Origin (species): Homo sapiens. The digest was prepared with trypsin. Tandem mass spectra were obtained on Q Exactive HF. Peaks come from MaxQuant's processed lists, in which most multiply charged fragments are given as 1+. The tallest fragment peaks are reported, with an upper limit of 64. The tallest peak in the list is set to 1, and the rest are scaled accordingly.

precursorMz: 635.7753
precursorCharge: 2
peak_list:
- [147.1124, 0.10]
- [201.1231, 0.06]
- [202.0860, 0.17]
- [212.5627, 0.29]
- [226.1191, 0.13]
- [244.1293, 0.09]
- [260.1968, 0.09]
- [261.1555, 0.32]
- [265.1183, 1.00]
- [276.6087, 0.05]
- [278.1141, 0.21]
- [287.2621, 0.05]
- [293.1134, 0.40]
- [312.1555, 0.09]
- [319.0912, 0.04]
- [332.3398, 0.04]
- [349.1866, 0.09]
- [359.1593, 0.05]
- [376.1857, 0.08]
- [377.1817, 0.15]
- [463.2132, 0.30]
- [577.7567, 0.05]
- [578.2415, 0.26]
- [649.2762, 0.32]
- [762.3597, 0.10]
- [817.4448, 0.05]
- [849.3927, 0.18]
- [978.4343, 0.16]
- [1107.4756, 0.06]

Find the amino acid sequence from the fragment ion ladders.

The precursor appears at m/z 635.7753 with charge 2+; its neutral mass is 1269.536 Da.

y series, reading in from the C-terminus, initial value water plus a proton (19.018):
y1 147.1124: +128.0946 = K
y2 261.1555: +114.0431 = N
y3 376.1857: +115.0302 = D
y4 463.2132: +87.0275 = S
y5 578.2415: +115.0283 = D
y6 649.2762: +71.0347 = A
y7 762.3597: +113.0835 = L/I
y8 849.3927: +87.0330 = S
y9 978.4343: +129.0416 = E
y10 1107.4756: +129.0413 = E
From: last y ion; to: whole peptide (MH+); difference: 163.07 = Y

The match is YEESLADSDNK (calculated mass 1269.536 Da). Caveat: nothing in these steps tells L from I.

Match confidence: 99%
Labelled peaks: [(147.1124, "y1"), (201.1231, "internal SL"), (244.1293, "y2-NH3"), (261.1555, "y2"), (265.1183, "a2"), (293.1134, "b2"), (359.1593, "y3-NH3"), (376.1857, "y3"), (463.2132, "y4"), (578.2415, "y5"), (649.2762, "y6"), (762.3597, "y7"), (849.3927, "y8"), (978.4343, "y9"), (1107.4756, "y10")]